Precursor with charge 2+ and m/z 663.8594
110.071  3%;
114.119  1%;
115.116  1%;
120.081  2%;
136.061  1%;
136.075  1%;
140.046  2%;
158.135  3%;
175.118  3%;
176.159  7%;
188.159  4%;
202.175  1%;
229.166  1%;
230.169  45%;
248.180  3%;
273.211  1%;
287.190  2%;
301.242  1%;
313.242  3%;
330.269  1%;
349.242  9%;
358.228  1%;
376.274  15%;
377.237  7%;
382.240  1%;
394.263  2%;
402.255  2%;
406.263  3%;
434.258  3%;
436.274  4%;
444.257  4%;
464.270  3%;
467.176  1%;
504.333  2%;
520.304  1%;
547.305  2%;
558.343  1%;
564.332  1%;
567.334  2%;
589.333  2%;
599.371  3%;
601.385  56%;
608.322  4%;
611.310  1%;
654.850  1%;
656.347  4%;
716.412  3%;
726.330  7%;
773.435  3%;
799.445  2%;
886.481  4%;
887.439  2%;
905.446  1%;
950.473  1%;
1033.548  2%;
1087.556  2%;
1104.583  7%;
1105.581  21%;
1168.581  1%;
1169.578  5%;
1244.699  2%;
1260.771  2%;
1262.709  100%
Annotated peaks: 376.27 -> y1, 504.33 -> y2, 601.39 -> y3, 716.41 -> y4, 950.47 -> y6, 377.24 -> b1, 464.27 -> b2, 611.31 -> b3, 726.33 -> b4, 799.45 -> y5-CH4SO, 886.48 -> y6-CH4SO, 547.31 -> b3-CH4SO, 887.44 -> b6-CH4SO, 349.24 -> a1, 436.27 -> a2, 654.85 -> p-H2O++, 120.08 -> imm F, 230.17 -> tag ion
Putative IDs:
  [TMT6plex]-FSM[Oxidation]DPQK[TMT6plex]: very high
PTMs: a TMT 6/10/11-plex tag on the N-terminus, oxidation on M3 and a TMT 6/10/11-plex tag on K7 | Share of listed intensity explained: 43% | Bonds covered: 6 of 6 | Species: Nematostella vectensis | Observed mass: 1325.704 Da | Order taken from the database: none

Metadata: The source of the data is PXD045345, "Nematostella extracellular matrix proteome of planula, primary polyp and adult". Biological source: Nematostella vectensis. Recorded for this sample: material: decellularized mesoglea (extracellular matrix). Cleaved with trypsin. Mass spectrometer: Q Exactive.